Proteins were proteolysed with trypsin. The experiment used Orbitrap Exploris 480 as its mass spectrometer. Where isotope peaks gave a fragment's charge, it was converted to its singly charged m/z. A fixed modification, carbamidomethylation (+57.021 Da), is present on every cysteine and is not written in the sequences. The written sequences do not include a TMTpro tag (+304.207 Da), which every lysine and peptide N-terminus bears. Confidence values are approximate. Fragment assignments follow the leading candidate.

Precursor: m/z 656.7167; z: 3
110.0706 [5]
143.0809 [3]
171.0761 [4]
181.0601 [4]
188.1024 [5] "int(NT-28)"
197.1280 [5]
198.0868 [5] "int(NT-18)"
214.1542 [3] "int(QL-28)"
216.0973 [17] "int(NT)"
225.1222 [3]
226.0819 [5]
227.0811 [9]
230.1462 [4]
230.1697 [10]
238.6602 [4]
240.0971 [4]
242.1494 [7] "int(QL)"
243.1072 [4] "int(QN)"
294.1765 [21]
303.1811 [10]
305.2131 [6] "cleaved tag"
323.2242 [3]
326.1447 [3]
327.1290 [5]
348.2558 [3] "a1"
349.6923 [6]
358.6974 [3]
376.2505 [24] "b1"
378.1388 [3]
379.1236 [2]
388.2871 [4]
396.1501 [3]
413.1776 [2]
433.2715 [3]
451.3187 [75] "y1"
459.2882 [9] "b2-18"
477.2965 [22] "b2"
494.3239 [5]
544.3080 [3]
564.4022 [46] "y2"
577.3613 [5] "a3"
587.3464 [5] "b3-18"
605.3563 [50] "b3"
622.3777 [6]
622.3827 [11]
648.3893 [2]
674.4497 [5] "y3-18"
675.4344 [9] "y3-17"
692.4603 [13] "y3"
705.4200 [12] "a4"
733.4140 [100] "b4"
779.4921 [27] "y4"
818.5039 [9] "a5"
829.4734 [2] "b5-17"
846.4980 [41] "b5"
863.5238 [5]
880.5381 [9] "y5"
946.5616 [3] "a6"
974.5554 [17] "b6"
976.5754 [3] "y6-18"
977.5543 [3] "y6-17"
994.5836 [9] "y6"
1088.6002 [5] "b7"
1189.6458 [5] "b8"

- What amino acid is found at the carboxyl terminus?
  Lysine (K)

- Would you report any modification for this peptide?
  No, there is none to report.

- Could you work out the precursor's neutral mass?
  Take the m/z, subtract 1.00728, multiply what remains by 3, and you get 1967.128 Da.

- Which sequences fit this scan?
  1. ATQQLQNTSQLK (prob. 99%)

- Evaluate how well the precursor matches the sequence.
  Error in ppm: -0.7 (calculated m/z 656.7172).